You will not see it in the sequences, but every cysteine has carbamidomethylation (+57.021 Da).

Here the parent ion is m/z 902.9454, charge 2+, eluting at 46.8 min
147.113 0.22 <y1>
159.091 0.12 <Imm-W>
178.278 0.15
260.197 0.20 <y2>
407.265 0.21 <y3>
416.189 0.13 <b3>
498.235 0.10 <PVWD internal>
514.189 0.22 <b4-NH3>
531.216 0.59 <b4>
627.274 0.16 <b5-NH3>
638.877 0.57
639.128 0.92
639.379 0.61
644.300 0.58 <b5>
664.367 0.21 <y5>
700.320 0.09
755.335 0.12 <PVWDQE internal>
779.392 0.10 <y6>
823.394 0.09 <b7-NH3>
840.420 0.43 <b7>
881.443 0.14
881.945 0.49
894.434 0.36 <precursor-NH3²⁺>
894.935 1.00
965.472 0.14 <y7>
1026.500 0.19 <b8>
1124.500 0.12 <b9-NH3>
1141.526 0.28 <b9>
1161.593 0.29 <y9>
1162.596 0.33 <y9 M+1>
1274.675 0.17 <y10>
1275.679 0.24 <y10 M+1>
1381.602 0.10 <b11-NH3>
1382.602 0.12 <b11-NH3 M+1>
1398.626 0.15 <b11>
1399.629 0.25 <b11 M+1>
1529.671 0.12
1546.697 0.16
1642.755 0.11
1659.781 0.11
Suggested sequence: (carb)-RTDDIPVWDQEFLK 85%
Elemental formula: C81H121N21O26
Calculated mass: 1803.8792 Da
Matched intensity: 58%
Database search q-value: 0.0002
Measured neutral mass: 1803.876 Da

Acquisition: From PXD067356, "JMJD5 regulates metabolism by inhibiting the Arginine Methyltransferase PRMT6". The study's record names Homo sapiens and Mus musculus. Sample conditions: genotype: JMJD5 wild type. Digested with trypsin. Fragmentation: HCD; instrument: Orbitrap Fusion Lumos.